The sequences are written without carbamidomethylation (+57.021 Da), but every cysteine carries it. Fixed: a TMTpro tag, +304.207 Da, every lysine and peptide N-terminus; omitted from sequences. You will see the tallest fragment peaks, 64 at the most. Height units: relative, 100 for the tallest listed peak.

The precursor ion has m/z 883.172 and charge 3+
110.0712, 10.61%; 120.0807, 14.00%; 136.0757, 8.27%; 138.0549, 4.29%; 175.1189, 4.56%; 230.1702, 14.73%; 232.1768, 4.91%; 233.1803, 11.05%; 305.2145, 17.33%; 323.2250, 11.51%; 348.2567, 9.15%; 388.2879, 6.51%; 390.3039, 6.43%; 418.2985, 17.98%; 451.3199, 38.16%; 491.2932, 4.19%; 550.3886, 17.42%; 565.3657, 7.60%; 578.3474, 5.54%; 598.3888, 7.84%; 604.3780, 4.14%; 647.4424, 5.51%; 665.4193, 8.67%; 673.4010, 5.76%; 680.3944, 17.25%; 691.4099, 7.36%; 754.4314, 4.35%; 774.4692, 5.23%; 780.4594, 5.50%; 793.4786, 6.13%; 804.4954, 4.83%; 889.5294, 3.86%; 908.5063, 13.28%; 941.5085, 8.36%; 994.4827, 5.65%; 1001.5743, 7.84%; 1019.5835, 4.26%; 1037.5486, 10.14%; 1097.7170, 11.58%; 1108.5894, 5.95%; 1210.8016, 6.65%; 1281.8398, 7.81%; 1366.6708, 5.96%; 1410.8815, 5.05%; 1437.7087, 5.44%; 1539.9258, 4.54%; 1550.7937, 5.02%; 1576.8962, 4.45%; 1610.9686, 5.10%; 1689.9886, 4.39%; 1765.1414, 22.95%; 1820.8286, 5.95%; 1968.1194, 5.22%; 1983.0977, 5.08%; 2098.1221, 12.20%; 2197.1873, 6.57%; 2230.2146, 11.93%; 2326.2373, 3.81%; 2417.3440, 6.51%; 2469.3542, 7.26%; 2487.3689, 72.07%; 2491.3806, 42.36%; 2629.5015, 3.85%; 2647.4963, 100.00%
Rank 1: IFDIDEAEEAIKDVK
Estimated probability: 99%
Close rivals: none close
Modifications: only the fixed ones | Chemical formula: C101[13C]21H198N20[15N]6O37 | Theoretical neutral mass: 2646.4938 Da | Matched intensity: 52% | Bonds covered: 14 of 14 | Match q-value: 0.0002 | Stretches of unproven order: none
Fragment annotation:
- imm. F, 120.0807
- cleaved tag, 305.2145
- a1, 390.3039
- b1, 418.2985
- y1, 451.3199
- y2, 550.3886
- b2, 565.3657
- y3, 665.4193
- b3, 680.3944
- b4, 793.4786
- b5, 908.5063
- b6, 1037.5486
- y4, 1097.7170
- b7, 1108.5894
- y5, 1210.8016
- y6, 1281.8398
- b9, 1366.6708
- y7, 1410.8815
- b10, 1437.7087
- y8, 1539.9258
- b11, 1550.7937
- y9, 1610.9686
- y12, 1968.1194
- b12, 1983.0977
- b13, 2098.1221
- b14, 2197.1873
- y14, 2230.2146
- precursor, 2647.4963

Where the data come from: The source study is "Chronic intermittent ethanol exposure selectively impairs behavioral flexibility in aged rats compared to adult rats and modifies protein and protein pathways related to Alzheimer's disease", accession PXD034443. The biological source of the sample is Rattus norvegicus. Recorded for this sample: material: hippocampus; time: aged (70 weeks old at start); tmt mix: ethanol gavage and water gavage rats; fraction: 23. Enzyme: trypsin. The experiment used Q Exactive HF as its mass spectrometer.